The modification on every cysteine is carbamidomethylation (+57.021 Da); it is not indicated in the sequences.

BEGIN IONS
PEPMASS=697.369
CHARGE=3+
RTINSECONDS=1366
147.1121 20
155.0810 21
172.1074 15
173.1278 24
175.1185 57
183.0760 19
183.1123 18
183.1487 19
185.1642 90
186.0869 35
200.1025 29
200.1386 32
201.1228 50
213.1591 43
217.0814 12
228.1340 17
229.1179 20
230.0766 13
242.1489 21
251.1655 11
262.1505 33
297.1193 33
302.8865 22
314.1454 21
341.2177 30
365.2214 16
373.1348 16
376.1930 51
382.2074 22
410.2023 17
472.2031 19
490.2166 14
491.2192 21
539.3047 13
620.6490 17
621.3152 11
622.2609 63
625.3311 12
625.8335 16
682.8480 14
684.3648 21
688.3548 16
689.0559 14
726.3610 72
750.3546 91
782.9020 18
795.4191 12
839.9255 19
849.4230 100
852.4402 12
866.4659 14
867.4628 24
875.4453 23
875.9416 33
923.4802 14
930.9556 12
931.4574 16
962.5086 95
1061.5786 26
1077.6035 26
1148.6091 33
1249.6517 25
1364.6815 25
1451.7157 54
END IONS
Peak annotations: 175.12 (y1) | 262.15 (y2) | 376.19 (y3) | 491.22 (y4) | 622.26 (y5) | 750.35 (y6) | 849.42 (y7) | 962.51 (y8) | 1061.58 (y9) | 1148.61 (y10) | 1249.65 (y11) | 625.33 (y11^2) | 1364.68 (y12) | 682.85 (y12^2) | 1451.72 (y13) | 726.36 (y13^2) | 782.90 (y14^2) | 839.93 (y15^2) | 875.45 (y16^2) | 213.16 (b2) | 341.22 (b3) | 930.96 (y17-17^2) | 185.16 (a2) | 172.11 (internal QA-28) | 173.13 (internal IS-28) | 183.11 (internal IS-18) | 186.09 (internal AN) | 200.10 (internal QA) | 200.14 (internal NI-28) | 201.12 (internal IS) | 217.08 (internal DT) | 228.13 (internal NI) | 230.08 (internal DN) | 242.15 (internal LQ) | 314.15 (internal QAN) | 625.83 (y11^2 13C) | 875.94 (y16^2 13C) | 931.46 (y17-17^2 13C)
Plausible peptides: {"VLQANISDTSVIVKMDNSR": "99%"}
Theoretical neutral mass: 2089.0838 Da
Cleavages seen: 17 of 18
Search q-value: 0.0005
Precursor neutral mass: 2089.085 Da

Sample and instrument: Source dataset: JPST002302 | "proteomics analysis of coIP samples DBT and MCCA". The material is from Mus musculus. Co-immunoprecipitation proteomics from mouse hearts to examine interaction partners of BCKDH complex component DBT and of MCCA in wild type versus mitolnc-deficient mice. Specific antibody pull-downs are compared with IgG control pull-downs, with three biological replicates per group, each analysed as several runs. Recorded for this sample: treatment: anti-MCCA antibody pull-down. Cleaved with trypsin. How were the spectra acquired? On Q Exactive, using HCD.